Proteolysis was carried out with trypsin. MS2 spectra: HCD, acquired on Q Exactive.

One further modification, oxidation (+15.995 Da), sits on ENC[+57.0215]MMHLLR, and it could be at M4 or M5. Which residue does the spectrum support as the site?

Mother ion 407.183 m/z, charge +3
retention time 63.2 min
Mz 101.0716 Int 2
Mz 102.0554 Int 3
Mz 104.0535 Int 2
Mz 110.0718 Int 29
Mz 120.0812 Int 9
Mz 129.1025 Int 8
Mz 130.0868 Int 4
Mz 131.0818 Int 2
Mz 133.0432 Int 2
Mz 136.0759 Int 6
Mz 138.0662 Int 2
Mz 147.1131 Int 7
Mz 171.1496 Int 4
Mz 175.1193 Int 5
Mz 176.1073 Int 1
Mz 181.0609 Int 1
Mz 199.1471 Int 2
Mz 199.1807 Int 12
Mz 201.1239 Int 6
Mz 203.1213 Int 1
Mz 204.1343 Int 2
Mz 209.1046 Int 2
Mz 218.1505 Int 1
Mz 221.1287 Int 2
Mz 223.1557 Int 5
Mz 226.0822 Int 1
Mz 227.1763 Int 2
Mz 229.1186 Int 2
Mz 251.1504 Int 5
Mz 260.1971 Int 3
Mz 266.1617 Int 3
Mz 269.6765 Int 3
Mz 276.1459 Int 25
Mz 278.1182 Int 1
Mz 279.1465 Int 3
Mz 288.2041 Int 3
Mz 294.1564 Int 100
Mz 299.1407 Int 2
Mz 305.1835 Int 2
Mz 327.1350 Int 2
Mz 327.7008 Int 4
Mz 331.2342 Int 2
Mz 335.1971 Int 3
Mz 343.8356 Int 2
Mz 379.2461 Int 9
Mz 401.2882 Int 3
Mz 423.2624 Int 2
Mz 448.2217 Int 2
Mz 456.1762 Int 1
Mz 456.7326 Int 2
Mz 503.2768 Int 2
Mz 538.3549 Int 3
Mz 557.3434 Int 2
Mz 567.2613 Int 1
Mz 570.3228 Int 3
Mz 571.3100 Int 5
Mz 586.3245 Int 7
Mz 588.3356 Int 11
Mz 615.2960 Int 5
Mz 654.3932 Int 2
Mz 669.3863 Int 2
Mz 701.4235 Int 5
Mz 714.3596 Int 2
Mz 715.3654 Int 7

Site assignment: M4 (ENC[+57.0215]M[+15.9949]MHLLR). Modification at M4 explains y5(2+) at 335.1971 and y5 at 669.3863; modification at M5 does not.

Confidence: 0.98
Assignments:
- a1, 102.0554
- Imm-M, 104.0535
- Imm-H, 110.0718
- Imm-C(cam), 133.0432
- y1, 175.1193
- b2-H2O, 226.0822
- y4(2+), 269.6765
- y2, 288.2041
- y5(2+), 335.1971
- y3, 401.2882
- y5, 669.3863